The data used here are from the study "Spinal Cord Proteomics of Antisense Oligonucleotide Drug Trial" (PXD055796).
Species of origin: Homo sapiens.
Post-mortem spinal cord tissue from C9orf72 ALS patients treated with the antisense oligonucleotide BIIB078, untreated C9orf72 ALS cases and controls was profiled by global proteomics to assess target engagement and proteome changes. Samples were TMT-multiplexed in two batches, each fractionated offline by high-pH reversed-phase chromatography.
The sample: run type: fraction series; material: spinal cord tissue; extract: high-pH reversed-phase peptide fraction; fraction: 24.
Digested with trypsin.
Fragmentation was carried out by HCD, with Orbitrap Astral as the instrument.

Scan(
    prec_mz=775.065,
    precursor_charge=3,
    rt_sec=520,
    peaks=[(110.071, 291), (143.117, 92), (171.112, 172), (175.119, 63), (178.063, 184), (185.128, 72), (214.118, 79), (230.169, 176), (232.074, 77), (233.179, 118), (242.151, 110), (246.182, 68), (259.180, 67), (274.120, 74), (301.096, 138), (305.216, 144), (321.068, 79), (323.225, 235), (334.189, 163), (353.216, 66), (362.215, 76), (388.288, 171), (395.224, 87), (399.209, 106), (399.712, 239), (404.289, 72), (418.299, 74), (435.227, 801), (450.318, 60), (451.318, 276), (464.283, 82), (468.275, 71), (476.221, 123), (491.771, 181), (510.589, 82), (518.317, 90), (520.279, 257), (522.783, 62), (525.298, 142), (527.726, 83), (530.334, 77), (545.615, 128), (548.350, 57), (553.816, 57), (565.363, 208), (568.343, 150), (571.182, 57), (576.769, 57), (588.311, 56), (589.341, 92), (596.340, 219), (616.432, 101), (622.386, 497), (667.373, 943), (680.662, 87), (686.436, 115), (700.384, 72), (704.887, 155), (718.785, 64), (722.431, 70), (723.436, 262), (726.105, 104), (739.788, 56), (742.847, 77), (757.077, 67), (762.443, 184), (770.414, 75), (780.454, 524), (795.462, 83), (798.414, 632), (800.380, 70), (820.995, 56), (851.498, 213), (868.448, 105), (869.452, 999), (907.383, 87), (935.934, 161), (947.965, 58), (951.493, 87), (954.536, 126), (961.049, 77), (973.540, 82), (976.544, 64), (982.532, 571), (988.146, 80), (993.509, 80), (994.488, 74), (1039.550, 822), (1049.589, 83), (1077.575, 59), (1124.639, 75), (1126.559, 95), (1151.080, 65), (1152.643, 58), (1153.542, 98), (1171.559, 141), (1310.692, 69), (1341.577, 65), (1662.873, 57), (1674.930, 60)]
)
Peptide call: [TMTpro]-YGAAMALGIC[Carbamidomethyl]C[Carbamidomethyl]AGTGNK[TMTpro]
Probability correct: 0.99
Theoretical neutral mass: 2322.1780 Da
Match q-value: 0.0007
From protein: 26S proteasome non-ATPase regulatory subunit 1 (PSMD1, Q99460)
Assignments:
143.117,int(LG-CO)
171.112,int(LG)
185.128,int(AL)
232.074,int(C[Carbamidomethyl]A)
242.151,int(ALG)
274.120,int(IC[Carbamidomethyl])
305.216,cleaved tag
321.068,int(C[Carbamidomethyl]C[Carbamidomethyl])
353.216,y4-H2O^2+
362.215,y4^2+
451.318,y1
468.275,b1
525.298,b2
565.363,y2
568.343,a3
596.340,b3
622.386,y3
667.373,b4
723.436,y4
762.443,y5-H2O
770.414,a5
780.454,y5
798.414,b5
851.498,y6
869.452,b6
954.536,a7
982.532,b7
993.509,y7-H2O
994.488,y7-NH3
1039.550,b8
1124.639,a9
1152.643,b9
1153.542,y8-H2O
1171.559,y8